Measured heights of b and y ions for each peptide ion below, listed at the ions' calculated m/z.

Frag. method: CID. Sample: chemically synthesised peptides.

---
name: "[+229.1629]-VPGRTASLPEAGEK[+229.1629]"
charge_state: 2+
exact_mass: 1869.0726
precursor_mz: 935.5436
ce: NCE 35
masses: [329.239,376.276,483.313,505.318,506.311,562.340,619.359,633.377,639.414,654.877,683.388,694.391,722.901,740.462,747.909,762.419,771.428,811.499,859.472,898.531,972.556,1011.615,1059.588,1108.668,1130.625,1231.673,1237.710,1308.747,1365.769,1387.774,1444.796,1494.811,1541.849]
heights: [25.0,28.0,2.0,5.0,2.0,18.0,9.0,49.0,7.0,3.0,7.0,3.0,3.0,4.0,14.0,15.0,100.0,5.0,87.0,13.0,12.0,33.0,12.0,2.0,11.0,15.0,48.0,11.0,6.0,3.0,2.0,29.0,57.0]
ann: ["b1","y1","b3","y2","b8++","y3","b10++","y4","b4","b11++","b12++","y11++","y12++","b5","b13++","y5","y13++","b6","y6","b7","y7","b8","y8","b9","y9","y10","b10","b11","b12","y11","y12","b13","y13"]

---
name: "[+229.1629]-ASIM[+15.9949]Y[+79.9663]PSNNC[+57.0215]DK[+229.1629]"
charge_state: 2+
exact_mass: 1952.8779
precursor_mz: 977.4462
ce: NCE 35
masses: [301.207,376.276,388.239,483.729,491.303,501.323,532.256,648.359,651.333,653.770,727.288,765.376,783.830,827.346,879.419,891.388,966.451,1063.504,1075.473,1189.516,1303.559,1306.534,1453.569,1463.590,1566.653,1578.617,1653.685]
heights: [11.0,71.0,22.0,8.0,9.0,25.0,5.0,18.0,16.0,1.0,2.0,35.0,2.0,34.0,24.0,48.0,4.0,100.0,3.0,14.0,7.0,15.0,15.0,5.0,5.0,59.0,9.0]
ann: ["b1","y1","b2","y6++","y2","b3","y7++","b4","y3","y8++","y9++","y4","y10++","y11++","y5","b5","y6","y7","b7","b8","b9","y8","y9","b10","y10","b11","y11"]

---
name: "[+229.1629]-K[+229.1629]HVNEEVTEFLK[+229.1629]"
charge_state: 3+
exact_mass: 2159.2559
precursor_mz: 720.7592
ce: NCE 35
masses: [362.747,376.276,412.281,469.303,489.360,533.824,587.428,598.345,636.428,647.880,698.403,724.487,762.925,765.471,787.425,823.555,836.459,866.518,893.001,965.587,1066.641,1094.630,1195.684,1223.672,1294.752,1337.715]
heights: [12.0,21.0,14.0,16.0,28.0,25.0,8.0,100.0,39.0,44.0,31.0,1.0,65.0,23.0,4.0,4.0,27.0,45.0,14.0,18.0,1.0,7.0,3.0,3.0,2.0,5.0]
ann: ["b2++","y1","b3++","b4++","y2","b5++","b1","b6++","y3","b7++","b8++","b2","b9++","y4","y11++","b3","b10++","y5","b11++","y6","b5","y7","b6","y8","b7","y9"]

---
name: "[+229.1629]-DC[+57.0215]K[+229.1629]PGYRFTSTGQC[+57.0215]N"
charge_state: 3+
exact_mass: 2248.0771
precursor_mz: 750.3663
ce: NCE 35
masses: [293.091,345.197,431.746,478.171,480.273,505.228,508.784,579.219,590.315,645.780,666.251,668.366,694.307,741.900,792.424,835.940,862.486,872.936,886.464,914.974,952.951,979.004,1016.560,1059.019,1070.468,1387.606]
heights: [12.1,25.8,22.7,1.5,1.5,4.5,6.1,3.0,7.6,1.5,3.0,15.1,3.0,1.5,7.6,9.1,7.6,13.6,22.7,28.8,36.4,100.0,3.0,10.6,1.5,4.5]
ann: ["y2","b1","b3++","y4","b4++","b2","b5++","y5","b6++","y11++","y6","b7++","y12++","b8++","b9++","b10++","b3","y13++","b11++","b12++","y14++","b13++","b5","b14++","y9","y12"]

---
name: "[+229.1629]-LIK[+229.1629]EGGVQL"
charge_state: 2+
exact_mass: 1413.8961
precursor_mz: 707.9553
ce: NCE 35
masses: [260.160,343.254,456.338,471.823,473.272,500.334,528.845,578.379,642.408,813.596,942.639,959.572,999.660,1056.682,1072.656,1155.750]
heights: [1.0,14.0,10.0,36.0,1.0,11.0,43.0,73.0,100.0,7.0,7.0,18.0,3.0,6.0,18.0,14.0]
ann: ["y2","b1","b2","b4++","y5","b5++","b6++","b7++","b8++","b3","b4","y7","b5","b6","y8","b7"]

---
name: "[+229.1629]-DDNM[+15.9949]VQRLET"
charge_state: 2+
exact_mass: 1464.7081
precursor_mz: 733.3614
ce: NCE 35
masses: [345.197,460.224,552.769,673.832,1006.499]
heights: [33.3,83.3,16.7,100.0,50.0]
ann: ["b1","b2","b7++","b9++","y8"]

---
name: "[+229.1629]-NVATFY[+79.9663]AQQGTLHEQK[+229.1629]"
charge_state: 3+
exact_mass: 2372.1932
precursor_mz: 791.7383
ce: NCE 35
masses: [317.192,344.213,376.276,385.722,442.264,443.282,492.787,504.334,514.319,521.298,585.327,615.366,633.377,649.357,684.875,762.435,770.436,806.390,870.919,879.924,883.520,930.448,935.440,965.967,984.568,999.470,1005.464,1015.501,1041.589,1076.502,1169.648,1204.560,1297.706,1332.619,1389.640,1603.772]
heights: [1.0,9.0,32.0,33.0,10.0,10.0,6.0,41.0,16.0,29.0,5.0,21.0,43.0,7.0,4.0,33.0,100.0,4.0,17.0,6.0,15.0,9.0,23.0,5.0,6.0,19.0,12.0,10.0,16.0,10.0,4.0,13.0,2.0,7.0,4.0,2.0]
ann: ["y3++","b1","y1","y4++","y5++","b2","y6++","y2","b3","y7++","y8++","b4","y3","y9++","y10++","b5","y4","y11++","b13++","y12++","y5","y13++","b14++","y14++","y6","b15++","b6","y15++","y7","b7","y8","b8","y9","b9","b10","b12"]